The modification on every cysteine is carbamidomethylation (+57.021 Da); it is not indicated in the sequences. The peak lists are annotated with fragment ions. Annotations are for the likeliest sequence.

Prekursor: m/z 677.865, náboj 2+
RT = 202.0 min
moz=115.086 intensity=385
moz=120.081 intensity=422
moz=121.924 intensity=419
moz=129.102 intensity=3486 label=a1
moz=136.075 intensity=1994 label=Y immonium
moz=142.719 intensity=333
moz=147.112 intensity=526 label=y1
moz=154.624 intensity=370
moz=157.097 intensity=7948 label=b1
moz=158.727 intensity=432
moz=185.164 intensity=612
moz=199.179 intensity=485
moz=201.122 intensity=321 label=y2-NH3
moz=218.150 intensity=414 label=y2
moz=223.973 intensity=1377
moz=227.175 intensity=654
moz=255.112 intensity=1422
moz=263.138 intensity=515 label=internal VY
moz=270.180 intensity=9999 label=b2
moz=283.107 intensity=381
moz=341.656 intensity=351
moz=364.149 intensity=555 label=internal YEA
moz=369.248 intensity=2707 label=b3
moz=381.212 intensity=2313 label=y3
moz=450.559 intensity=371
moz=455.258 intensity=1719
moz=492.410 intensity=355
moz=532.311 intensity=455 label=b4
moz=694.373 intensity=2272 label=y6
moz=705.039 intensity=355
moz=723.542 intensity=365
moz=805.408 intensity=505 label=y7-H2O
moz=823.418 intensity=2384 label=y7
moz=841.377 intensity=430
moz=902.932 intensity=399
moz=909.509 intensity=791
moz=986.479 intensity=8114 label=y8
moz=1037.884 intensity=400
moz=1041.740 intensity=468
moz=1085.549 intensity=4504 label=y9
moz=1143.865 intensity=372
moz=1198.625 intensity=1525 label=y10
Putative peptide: (carb)-LLVYEALEYAK (99%)
Modified residues: carbamylation on the N-terminus
Theoretical neutral mass: 1353.7180 Da
Share of listed intensity explained: 79%
Bonds covered: 8 of 10
Organism: Homo sapiens

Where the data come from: Sample: Homo sapiens. The study asks how loss of mitochondrial DNA affects the whole cell by comparing rho0 cells with their parental osteosarcoma line 143B.TK-. Proteome, phosphoproteome and ubiquitinome were quantified by SILAC with label-swap replicates, so each run holds a mix of both cell lines. Targeted metabolomics by MRM was done alongside. Digested with trypsin. MS2 fragmentation method: HCD.